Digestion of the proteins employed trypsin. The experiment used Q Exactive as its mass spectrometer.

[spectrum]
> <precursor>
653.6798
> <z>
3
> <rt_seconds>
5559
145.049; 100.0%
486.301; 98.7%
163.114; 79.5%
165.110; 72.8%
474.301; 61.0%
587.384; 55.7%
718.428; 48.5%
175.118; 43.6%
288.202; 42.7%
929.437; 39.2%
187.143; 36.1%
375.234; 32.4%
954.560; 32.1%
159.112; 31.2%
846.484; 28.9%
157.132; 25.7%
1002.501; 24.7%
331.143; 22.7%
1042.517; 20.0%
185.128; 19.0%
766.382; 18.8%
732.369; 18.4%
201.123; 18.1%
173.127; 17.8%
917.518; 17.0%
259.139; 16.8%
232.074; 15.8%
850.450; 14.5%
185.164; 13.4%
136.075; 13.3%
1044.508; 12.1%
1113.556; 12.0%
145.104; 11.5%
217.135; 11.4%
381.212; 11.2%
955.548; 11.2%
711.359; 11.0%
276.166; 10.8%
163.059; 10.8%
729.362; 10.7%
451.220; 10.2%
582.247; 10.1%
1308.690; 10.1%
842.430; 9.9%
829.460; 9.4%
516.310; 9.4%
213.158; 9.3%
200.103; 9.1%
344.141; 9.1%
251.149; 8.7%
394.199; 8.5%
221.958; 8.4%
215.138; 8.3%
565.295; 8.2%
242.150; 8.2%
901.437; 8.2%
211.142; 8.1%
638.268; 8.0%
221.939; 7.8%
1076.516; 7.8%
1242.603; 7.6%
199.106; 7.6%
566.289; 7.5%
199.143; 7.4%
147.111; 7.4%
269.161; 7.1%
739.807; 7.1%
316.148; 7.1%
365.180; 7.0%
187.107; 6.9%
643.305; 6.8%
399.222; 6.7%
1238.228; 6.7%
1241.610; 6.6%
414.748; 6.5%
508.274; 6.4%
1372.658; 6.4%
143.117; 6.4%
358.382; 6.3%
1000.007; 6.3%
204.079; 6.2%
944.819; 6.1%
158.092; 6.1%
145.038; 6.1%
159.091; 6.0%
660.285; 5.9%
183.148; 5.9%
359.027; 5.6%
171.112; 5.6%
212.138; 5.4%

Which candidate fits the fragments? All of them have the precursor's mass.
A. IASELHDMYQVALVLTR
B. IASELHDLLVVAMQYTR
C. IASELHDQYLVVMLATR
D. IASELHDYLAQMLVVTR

IASELHDYLAQMLVVTR, choice D.

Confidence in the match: 99%
Peak identities:
Y immonium 136.075
a2 157.132
y1-NH3 158.092
y1 175.118
b2 185.128
y2-NH3 259.139
y2 276.166
int AQM 331.143
y3 375.234
y4 474.301
y5 587.384
y6 718.428
y7-NH3 829.460
b15++ 842.430
y7 846.484
a8 901.437
y8 917.518
b8 929.437
b9 1042.517
b10 1113.556
b11 1241.610
b11 isotope 1242.603
y11 1308.690
b12 1372.658